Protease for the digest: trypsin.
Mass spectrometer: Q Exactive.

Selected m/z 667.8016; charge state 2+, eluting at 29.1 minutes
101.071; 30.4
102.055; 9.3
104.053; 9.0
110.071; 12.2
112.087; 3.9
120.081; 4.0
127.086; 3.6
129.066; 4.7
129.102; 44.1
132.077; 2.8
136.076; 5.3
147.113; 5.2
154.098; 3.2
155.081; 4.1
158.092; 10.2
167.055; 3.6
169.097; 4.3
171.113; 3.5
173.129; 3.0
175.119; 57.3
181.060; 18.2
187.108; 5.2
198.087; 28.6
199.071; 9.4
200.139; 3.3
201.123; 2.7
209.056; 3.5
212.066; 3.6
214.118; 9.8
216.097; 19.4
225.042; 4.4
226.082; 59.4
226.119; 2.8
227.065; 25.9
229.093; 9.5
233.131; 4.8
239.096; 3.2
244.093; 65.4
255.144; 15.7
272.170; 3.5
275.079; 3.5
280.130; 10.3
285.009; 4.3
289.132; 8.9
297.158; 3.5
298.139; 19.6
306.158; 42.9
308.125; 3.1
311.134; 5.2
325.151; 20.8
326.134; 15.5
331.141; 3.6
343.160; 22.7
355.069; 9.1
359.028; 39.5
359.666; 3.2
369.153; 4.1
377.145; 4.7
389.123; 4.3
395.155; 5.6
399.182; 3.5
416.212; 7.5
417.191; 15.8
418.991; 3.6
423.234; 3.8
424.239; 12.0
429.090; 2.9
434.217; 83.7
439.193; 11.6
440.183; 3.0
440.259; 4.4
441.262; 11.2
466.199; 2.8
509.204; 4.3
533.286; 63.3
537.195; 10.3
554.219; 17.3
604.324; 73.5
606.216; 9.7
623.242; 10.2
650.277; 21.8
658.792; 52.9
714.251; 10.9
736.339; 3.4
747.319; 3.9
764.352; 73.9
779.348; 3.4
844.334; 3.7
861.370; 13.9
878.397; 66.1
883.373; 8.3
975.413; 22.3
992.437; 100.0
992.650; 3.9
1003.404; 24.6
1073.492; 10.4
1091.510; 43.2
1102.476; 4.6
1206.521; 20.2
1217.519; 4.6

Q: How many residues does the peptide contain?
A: 11 residues long.

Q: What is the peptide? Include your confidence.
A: QDVNNC(+57.02)AVQMR (0.99)

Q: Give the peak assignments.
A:
101.07: a1
104.05: imm. M
112.09: imm. R-NH3
158.09: y1-NH3
171.11: internal AV
175.12: y1
214.12: internal VN
216.10: a2
226.08: b2-H2O
227.07: b2-NH3
229.09: internal NN
244.09: b2
275.08: internal NC(+57.02)
289.13: y2-NH3
306.16: y2
325.15: b3-H2O
326.13: b3-NH3
331.14: internal C(+57.02)AV
343.16: b3
389.12: internal NNC(+57.02)
417.19: y3-NH3
434.22: y3
439.19: b4-H2O
533.29: y4
554.22: b5-NH3
604.32: y5
658.79: precursor-H2O^2
714.25: b6-NH3
747.32: y6-NH3
764.35: y6
861.37: y7-NH3
878.40: y7
883.37: b8-H2O
975.41: y8-NH3
992.44: y8
1091.51: y9
1206.52: y10

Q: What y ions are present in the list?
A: y1, y2, y3, y4, y5, y6, y7, y8, y9 and y10.

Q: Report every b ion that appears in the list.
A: b2 and b3.

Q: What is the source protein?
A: Fibrinogen C-terminal domain-containing protein (DPMN_129865, A0A9D4H1Y3), residues 201 to 211.

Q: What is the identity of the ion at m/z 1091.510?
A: Identity of m/z 1091.510: y9 - the last 9 residues (VNNCAVQMR), charge 1+.